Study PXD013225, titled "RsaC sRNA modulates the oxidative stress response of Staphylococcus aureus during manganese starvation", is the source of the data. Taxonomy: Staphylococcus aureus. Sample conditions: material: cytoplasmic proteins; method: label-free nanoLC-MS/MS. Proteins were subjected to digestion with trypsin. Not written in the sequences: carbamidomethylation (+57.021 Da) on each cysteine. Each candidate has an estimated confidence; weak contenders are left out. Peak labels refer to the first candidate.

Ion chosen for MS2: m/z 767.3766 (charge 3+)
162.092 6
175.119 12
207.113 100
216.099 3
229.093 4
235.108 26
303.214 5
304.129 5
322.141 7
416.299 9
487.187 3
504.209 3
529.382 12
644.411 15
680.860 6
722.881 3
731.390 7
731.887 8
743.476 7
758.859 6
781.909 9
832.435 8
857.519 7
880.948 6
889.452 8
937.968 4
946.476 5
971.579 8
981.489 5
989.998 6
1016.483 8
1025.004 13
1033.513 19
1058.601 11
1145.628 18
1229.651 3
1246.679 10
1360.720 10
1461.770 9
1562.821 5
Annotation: 175.119 = y1 +R, 303.214 = y2 +K, 416.299 = y3 +L, 529.382 = y4 +I, 644.411 = y5 +D, 743.476 = y6 +V, 857.519 = y7 +N, 1058.601 = y9 +SN, 1145.628 = y10 +S, 1246.679 = y11 +T, 1360.720 = y12 +N, 680.860 = y12++, 1461.770 = y13 +T, 731.390 = y13++, 1562.821 = y14 +T, 781.909 = y14++, 832.435 = y15++ +T, 889.452 = y16++ +N, 946.476 = y17++ +N, 989.998 = y18++ +S, 1033.513 = y19++ +S, 235.108 = b2 +SF, 322.141 = b3 +S, 1229.651 = y11-NH3, 722.881 = y13-NH3++, 880.948 = y16-NH3++, 937.968 = y17-NH3++, 981.489 = y18-NH3++, 1025.004 = y19-NH3++, 304.129 = b3-H2O, 207.113 = a2, 216.099 = internal NT, 229.093 = internal NN, 731.887 = y13++ isotope
Candidates:
- SFSSNNTTTNTSSNNVDILKR - very high, 99%
PTMs: none
Monoisotopic mass: 2299.1040 Da
Error: +1.7 ppm
Explained intensity: 92%
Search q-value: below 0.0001
Protein: Cell cycle protein GpsB (gpsB, Q99U42)
Taxon: Staphylococcus aureus
Order not fixed by the main ion series: S1-F2, S13-N14